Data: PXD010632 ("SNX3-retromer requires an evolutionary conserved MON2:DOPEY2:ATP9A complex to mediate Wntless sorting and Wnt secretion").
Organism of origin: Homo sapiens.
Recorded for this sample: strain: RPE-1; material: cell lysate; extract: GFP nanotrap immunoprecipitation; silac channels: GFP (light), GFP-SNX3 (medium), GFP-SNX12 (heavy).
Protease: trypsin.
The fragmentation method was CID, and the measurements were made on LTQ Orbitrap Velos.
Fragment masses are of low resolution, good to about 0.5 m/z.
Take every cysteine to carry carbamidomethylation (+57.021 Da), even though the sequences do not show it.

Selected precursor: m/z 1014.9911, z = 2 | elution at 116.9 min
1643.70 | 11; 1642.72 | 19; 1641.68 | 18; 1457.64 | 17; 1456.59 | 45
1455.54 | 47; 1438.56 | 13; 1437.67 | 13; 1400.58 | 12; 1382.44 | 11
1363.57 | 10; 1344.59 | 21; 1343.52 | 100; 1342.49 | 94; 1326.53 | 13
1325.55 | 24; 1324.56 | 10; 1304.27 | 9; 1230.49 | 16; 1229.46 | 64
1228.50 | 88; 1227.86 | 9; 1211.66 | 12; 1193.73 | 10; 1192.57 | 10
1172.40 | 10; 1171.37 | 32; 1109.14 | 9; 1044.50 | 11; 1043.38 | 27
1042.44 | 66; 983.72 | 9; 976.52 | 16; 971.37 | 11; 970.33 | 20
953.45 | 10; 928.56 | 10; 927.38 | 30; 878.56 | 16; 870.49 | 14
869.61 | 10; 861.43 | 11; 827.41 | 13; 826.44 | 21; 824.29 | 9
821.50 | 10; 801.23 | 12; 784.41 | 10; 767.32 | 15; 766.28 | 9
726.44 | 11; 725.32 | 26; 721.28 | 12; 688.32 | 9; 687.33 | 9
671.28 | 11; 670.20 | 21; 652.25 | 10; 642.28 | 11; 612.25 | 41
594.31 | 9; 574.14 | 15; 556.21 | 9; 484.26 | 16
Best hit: SWNWLNGEDTTIQETVK[+8.0142] (high, 99%)
Molecular formula: C83[13C]6H133N21[15N]2O31 | Monoisotopic mass: 2027.9680 Da | Error: -0.2 ppm | Intensity explained: 67% | Bonds covered: 12 of 16 | Protein match: Growth arrest-specific protein 6 (GAS6, Q14393) | Measured neutral mass: 2027.968 Da | Order taken from the database: S1-W2, E14-K17
Fragment assignments: 484.26 (y4), 556.21 (b4-H2O), 574.14 (b4), 612.25 (y5), 670.20 (b5-NH3), 671.28 (b5-NH3 iso1), 687.33 (b5), 725.32 (y6), 726.44 (y6 iso1), 801.23 (b6), 821.50 (y14^2), 826.44 (y7), 827.41 (y7 iso1), 878.56 (y15^2), 927.38 (y8), 928.56 (y8 iso1), 970.33 (b8-NH3), 1042.44 (y9), 1043.38 (y9 iso1), 1171.37 (y10), 1172.40 (y10 iso1), 1228.50 (y11), 1229.46 (y11 iso1), 1324.56 (y12-H2O), 1325.55 (y12-NH3), 1326.53 (y12-NH3 iso1), 1342.49 (y12), 1400.58 (b12-NH3), 1437.67 (y13-H2O), 1438.56 (y13-NH3), 1455.54 (y13), 1456.59 (y13 iso1), 1641.68 (y14), 1642.72 (y14 iso1)